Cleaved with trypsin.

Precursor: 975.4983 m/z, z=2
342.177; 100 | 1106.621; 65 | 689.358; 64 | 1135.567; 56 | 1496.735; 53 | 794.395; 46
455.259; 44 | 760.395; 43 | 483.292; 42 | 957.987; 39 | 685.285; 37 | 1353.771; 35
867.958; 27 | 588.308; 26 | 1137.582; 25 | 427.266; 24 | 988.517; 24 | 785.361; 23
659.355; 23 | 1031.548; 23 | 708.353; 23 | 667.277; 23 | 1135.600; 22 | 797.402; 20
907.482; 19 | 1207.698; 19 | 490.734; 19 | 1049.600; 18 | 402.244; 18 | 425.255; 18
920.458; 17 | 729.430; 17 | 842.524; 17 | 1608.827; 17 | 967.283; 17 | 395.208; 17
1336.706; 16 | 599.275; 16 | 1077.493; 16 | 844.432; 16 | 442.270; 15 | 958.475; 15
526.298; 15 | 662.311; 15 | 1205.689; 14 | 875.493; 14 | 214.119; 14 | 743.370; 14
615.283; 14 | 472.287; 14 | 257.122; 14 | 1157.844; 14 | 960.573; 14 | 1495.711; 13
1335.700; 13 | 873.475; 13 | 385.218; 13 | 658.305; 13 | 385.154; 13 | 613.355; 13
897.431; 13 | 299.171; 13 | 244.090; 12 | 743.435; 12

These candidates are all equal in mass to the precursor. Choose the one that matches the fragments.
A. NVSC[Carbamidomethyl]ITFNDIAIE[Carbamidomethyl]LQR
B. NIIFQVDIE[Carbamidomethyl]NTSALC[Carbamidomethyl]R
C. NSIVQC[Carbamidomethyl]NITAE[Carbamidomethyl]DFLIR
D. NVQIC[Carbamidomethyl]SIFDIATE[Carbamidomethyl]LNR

(D)

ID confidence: probable
Fragment annotation:
402.244,y3
588.308,y4
689.358,y5
760.395,y6
873.475,y7
988.517,y8
1135.567,y9
1335.700,y11
1495.711,y12
1608.827,y13
214.119,b2
342.177,b3
455.259,b4
615.283,b5
1077.493,b9
385.218,y3-NH3
743.370,y6-NH3
659.355,y11-H2O++
685.285,b6-NH3
797.402,b7-H2O
427.266,a4
1336.706,y11 isotope